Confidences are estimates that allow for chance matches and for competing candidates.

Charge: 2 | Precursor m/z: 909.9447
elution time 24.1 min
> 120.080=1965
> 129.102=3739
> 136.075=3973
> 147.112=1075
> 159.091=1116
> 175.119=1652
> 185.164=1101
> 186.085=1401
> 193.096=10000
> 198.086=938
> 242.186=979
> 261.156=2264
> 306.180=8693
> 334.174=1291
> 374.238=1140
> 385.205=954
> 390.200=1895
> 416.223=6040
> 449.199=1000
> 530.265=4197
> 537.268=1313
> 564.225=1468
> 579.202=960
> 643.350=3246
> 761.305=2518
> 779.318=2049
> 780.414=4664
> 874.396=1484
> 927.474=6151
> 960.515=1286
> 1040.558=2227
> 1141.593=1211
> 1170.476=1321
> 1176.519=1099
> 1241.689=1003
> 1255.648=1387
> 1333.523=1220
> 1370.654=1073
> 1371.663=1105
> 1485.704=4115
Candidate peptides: {"(cam)-YLDDNTIFHLNPSGR": 0.65}
Observed mass: 1817.875 Da
Annotation: 120.080 immonium F | 136.075 immonium Y | 175.119 y1 | 193.096 a1 | 261.156 int. IF | 306.180 a2 | 334.174 b2 | 416.223 y4 | 449.199 b3 | 530.265 y5 | 564.225 b4 | 643.350 y6 | 761.305 b6-H2O | 779.318 b6 | 780.414 y7 | 874.396 b7-H2O | 927.474 y8 | 1040.558 y9 | 1141.593 y10 | 1176.519 b9 | 1255.648 y11 | 1370.654 y12 | 1371.663 y12 isotope | 1485.704 y13

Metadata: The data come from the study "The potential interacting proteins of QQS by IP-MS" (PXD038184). Taxon: Arabidopsis thaliana. Digestion was done with trypsin. Instrument used: LTQ. Fragmentation used: HCD.